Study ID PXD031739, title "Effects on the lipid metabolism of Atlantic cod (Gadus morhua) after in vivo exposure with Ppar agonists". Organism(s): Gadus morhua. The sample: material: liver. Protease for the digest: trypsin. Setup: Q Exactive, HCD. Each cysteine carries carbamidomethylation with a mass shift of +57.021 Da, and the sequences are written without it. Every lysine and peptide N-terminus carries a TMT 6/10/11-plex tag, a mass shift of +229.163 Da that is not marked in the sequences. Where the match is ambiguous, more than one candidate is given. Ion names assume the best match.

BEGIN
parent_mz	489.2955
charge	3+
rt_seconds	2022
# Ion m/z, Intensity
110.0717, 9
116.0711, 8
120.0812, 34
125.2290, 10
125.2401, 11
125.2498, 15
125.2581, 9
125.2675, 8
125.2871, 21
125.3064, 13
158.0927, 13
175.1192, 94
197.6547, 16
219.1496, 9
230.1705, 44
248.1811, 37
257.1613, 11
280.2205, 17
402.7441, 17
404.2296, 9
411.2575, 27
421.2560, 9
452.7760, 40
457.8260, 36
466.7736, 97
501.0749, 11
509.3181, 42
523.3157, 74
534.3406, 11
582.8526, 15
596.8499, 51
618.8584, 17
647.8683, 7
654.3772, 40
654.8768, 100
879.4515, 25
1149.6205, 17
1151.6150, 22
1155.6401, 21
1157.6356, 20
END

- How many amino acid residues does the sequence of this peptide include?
  Residues: 8.

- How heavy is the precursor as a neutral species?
  The m/z less the proton mass (1.00728), all multiplied by 3, is 1464.865 Da.

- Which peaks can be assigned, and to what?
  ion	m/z
y1	175.1192
y3	421.2560
y4	534.3406
y7	879.4515
b3²⁺	402.7441
b4²⁺	466.7736
b5²⁺	523.3157
b6²⁺	596.8499
y1-NH3	158.0927
y2-NH3	257.1613
y3-NH3	404.2296
imm F	120.0812
tag ion	230.1705

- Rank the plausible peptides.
  KGCQIFVR
Conf.: 99%

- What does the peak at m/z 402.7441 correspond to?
  The ion observed at m/z 402.7441 is b3²⁺. It represents the first 3 residues (KGC), charge 2+.

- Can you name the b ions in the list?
  b3, b4, b5 and b6.